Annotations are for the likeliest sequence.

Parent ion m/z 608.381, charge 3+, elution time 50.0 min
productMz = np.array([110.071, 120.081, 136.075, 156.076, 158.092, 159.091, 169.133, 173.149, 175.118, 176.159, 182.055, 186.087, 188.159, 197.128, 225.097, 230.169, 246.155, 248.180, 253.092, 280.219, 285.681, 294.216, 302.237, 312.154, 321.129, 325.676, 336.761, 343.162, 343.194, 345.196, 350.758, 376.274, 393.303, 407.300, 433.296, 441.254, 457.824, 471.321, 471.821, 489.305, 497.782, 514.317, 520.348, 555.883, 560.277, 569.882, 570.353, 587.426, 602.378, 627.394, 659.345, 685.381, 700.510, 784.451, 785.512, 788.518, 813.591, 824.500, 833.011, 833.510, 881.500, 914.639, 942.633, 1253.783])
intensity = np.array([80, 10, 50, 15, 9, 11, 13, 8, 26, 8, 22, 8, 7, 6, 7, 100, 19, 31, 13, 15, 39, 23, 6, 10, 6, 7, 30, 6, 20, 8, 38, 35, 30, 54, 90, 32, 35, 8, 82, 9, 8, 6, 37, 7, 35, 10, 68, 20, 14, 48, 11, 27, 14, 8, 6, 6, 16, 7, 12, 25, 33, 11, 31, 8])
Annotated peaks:
mz,ion
110.071,Imm-H
169.133,int PV-CO
197.128,int PV
225.097,int DH-CO
230.169,tag ion
253.092,int DH
285.681,y3(2+)
294.216,b1(2+)
312.154,int PVD
343.194,y4(2+)
350.758,b2(2+)
376.274,y1
407.300,b3(2+)
433.296,y2
441.254,y6(2+)
471.821,b4(2+)
520.348,b5(2+)
569.882,b6(2+)
570.353,y3
587.426,b1
602.378,parent-H2O(3+)
627.394,b7(2+)
685.381,y4
700.510,b2
784.451,y5
813.591,b3
881.500,y6
914.639,a4
942.633,b4
1253.783,b7
Suggested sequence: [+229.1629]-K[+229.1629]LLEPVDHGK[+229.1629] (99%)
Theoretical neutral mass: 1822.1285 Da | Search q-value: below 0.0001 | Source protein: Probable ATP-dependent RNA helicase DDX46 (Ddx46, Q569Z5) | Neutral mass: 1822.121 Da

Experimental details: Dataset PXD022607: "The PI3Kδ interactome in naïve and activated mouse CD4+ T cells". Origin (species): Mus musculus. Sample details: material: CD4+ T cell blasts; extract: streptavidin affinity purification; mixed: p110δ-AviTag vs control pull-down, unstimulated vs TCR-stimulated. Digestion: trypsin. Spectra were recorded on Q Exactive Plus using HCD fragmentation.